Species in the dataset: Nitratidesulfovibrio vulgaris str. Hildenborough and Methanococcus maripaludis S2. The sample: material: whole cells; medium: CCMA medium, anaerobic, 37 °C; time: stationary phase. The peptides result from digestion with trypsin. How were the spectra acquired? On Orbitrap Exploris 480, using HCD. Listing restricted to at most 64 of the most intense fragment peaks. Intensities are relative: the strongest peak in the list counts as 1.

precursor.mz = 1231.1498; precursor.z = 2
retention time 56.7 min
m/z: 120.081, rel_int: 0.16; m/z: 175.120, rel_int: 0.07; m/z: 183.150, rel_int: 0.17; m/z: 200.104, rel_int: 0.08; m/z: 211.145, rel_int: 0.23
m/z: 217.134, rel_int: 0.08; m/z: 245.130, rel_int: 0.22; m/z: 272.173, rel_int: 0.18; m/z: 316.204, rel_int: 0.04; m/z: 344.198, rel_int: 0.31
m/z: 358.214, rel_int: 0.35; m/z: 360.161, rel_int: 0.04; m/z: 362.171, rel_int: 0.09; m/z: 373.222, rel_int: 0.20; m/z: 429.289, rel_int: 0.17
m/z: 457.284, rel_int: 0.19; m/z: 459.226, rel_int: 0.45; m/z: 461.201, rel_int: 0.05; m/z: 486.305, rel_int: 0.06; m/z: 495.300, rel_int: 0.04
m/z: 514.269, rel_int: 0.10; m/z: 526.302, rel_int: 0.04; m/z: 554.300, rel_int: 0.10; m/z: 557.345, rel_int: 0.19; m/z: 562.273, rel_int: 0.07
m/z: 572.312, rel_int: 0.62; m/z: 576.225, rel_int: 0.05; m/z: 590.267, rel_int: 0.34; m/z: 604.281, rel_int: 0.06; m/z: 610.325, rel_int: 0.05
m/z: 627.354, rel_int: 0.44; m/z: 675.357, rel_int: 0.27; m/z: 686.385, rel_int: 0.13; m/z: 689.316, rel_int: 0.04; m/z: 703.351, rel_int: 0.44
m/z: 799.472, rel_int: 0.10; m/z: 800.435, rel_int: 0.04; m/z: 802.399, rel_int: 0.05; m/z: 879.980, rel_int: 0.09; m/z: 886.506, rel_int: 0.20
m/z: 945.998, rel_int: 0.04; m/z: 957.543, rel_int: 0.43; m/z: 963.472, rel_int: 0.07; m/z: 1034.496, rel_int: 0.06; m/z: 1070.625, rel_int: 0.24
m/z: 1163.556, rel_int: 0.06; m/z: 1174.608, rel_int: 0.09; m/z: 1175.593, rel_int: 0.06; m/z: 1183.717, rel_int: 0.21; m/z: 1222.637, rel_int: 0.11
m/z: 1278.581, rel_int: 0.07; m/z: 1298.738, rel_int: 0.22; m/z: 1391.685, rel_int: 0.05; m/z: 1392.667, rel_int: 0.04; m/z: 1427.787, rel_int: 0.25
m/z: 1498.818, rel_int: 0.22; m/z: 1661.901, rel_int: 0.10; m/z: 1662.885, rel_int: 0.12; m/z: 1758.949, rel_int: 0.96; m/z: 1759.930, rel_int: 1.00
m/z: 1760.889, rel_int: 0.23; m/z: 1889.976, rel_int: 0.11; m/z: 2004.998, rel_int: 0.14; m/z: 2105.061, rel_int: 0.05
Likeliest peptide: LPFVDMPYAEDLIASLEALTPR
Conf.: 99%
Mods: none | Elemental formula: C113H177N25O34S | Precursor error: +9.7 ppm | Share of listed intensity explained: 76% | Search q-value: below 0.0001 | Observed mass: 2460.285 Da | Residues the ladder does not order: none
Fragment annotation:
- imm F, 120.081
- y1, 175.120
- a2, 183.150
- b2, 211.145
- int(PF-CO), 217.134
- int(PF), 245.130
- y2, 272.173
- int(PFV), 344.198
- b3, 358.214
- int(FVD), 362.171
- y3, 373.222
- a4, 429.289
- b4, 457.284
- int(PFVD), 459.226
- y4, 486.305
- b5-H2O, 554.300
- y5, 557.345
- b5, 572.312
- int(PFVDM), 590.267
- a6, 675.357
- y6, 686.385
- int(PYAEDL), 689.316
- b6, 703.351
- y7, 799.472
- y16 2+, 879.980
- y8, 886.506
- y9, 957.543
- b8, 963.472
- b9, 1034.496
- y10, 1070.625
- b10, 1163.556
- y21 2+, 1174.608
- y11, 1183.717
- p-NH3 2+, 1222.637
- b11, 1278.581
- y12, 1298.738
- y13, 1427.787
- y14, 1498.818
- y15, 1661.901
- y16, 1758.949
- y17, 1889.976
- y18, 2004.998